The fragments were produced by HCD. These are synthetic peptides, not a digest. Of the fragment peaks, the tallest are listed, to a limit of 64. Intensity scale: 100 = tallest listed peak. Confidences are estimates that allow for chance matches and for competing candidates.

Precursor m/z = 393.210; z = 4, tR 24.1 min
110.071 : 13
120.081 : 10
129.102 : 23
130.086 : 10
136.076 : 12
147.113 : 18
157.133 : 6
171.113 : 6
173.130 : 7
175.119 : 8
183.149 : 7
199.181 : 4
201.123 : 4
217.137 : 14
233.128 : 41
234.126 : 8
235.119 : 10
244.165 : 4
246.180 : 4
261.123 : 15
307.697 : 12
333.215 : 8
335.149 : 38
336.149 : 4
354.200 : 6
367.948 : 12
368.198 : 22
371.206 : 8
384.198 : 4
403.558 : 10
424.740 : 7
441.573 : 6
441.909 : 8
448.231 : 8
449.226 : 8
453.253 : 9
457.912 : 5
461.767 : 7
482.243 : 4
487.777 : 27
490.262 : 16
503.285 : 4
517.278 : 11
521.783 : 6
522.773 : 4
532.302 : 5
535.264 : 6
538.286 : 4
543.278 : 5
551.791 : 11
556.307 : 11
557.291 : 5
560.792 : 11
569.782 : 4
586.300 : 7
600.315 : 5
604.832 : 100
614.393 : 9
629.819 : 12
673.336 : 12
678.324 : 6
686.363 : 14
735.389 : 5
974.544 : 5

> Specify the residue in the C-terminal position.
That is lysine (K).

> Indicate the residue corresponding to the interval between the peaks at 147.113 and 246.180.
Peak-to-peak difference 99.067; matches valine (V), residue mass 99.068.

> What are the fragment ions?
147.113,y1 +K
246.180,y2 +V
333.215,y3 +S
974.544,y9
487.777,y9++
556.307,y10++ +H
371.206,y10+++
604.832,y11++ +P
403.558,y11+++
686.363,y12++ +Y
457.912,y12+++
490.262,y13+++ +P
367.948,y13++++
569.782,b10++
129.102,y1-H2O
130.086,y1-NH3
171.113,a2
110.071,imm H
136.076,imm Y

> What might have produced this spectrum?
{"TPYPHPRGMTVSVK": "very strong"}